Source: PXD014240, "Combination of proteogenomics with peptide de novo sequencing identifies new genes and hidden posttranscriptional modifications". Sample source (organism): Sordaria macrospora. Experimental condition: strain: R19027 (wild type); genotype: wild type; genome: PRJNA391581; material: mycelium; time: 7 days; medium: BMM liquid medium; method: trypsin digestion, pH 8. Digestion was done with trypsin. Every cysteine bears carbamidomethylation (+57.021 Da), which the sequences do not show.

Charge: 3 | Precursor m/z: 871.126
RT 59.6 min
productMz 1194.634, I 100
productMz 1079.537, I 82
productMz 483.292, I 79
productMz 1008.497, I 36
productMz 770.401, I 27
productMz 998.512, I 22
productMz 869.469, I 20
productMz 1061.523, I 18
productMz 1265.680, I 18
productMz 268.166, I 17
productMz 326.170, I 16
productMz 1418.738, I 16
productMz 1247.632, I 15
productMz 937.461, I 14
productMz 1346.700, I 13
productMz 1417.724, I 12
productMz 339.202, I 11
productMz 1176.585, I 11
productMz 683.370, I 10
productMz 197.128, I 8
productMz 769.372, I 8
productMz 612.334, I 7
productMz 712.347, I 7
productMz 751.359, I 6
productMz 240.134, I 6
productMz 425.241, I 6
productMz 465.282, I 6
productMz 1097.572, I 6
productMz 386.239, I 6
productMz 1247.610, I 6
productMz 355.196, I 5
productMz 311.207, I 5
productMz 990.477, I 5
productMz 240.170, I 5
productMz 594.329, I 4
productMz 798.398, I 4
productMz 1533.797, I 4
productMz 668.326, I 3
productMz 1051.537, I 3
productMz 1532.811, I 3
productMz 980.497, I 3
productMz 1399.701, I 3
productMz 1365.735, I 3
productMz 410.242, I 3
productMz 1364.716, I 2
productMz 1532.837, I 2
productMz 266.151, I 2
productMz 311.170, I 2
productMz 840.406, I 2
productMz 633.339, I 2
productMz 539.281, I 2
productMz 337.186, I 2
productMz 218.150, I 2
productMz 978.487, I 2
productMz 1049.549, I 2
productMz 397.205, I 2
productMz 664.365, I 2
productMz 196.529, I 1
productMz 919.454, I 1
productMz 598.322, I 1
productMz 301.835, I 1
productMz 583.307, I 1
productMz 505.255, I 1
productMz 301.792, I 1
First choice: [Glu->pyro-Glu]-EVAKEETPAAAPAVAPVEVSAEPPAAK
Est. probability: 0.65
Runners-up: anything else 0.35
Observed mass: 2610.356 Da
Annotated peaks: 218.150: y2; 386.239: y4; 483.292: y5; 612.334: y6; 683.370: y7; 770.401: y8; 869.469: y9; 998.512: y10; 1097.572: y11; 1194.634: y12; 1265.680: y13; 633.339: y13(2+); 1532.837: y16; 410.242: b4; 539.281: b5; 668.326: b6; 769.372: b7; 937.461: b9; 1008.497: b10; 1079.537: b11; 1176.585: b12; 1247.632: b13; 1346.700: b14; 1417.724: b15; 594.329: y6-H2O; 980.497: y10-H2O; 1418.738: y15-NH3; 751.359: b7-H2O; 919.454: b9-H2O; 990.477: b10-H2O; 1061.523: b11-H2O; 1051.537: a11; 197.128: int(PV); 240.134: int(PAA); 266.151: int(PPA); 268.166: int(PAV); 311.170: int(PAAA); 326.170: int(PVE); 337.186: int(PPAA); 339.202: int(APAV); 397.205: int(APVE); 425.241: int(PVEV); 583.307: int(PVEVSA)